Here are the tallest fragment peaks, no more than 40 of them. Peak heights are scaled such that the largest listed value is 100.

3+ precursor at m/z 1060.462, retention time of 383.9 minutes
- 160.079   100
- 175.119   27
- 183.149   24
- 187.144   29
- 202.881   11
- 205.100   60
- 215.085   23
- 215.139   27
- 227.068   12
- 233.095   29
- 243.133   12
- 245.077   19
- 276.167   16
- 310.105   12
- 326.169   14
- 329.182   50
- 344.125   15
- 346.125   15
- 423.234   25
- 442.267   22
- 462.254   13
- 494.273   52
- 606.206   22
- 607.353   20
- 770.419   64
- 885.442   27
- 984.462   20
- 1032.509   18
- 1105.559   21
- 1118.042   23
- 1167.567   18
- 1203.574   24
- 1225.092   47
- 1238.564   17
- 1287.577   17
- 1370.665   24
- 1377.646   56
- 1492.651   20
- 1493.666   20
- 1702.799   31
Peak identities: 175.119 (y1), 276.167 (y2), 423.234 (y3), 494.273 (y4), 607.353 (y5), 770.419 (y6), 885.442 (y7), 1032.509 (y8), 1203.574 (y10), 1377.646 (y12), 1492.651 (y13), 1702.799 (y15), 984.462 (y18²⁺), 1287.577 (y23²⁺), 233.095 (b2), 606.206 (b5), 215.085 (b2-H2O), 344.125 (b3-H2O), 205.100 (a2), 245.077 (int. ED), 326.169 (int. PID), 346.125 (int. TED), 1493.666 (y13 iso1)
Hits: {"MTEDEVNDMFHGAPIDSSGNFDYIAFTR": 0.99}
Elemental formula: C138H199N35O48S2 | Explained intensity: 58% | Bonds covered: 15 of 27 | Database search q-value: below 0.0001 | From protein: EF-hand domain-containing protein (TRIADDRAFT_38442, B3SB79) | Protein positions: 134-161 | Measured neutral mass: 3178.364 Da | Residues whose order the peaks leave open: M1-T2, E3-E5, V6-F10, H11-A13, P14-I15, G19-N20

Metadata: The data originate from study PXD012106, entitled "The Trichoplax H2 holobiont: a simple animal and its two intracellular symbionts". The sample derives from Trichoplax sp. H2. Sample conditions: material: whole animals. Digested with trypsin. The fragmentation method was HCD, and the measurements were made on Q Exactive.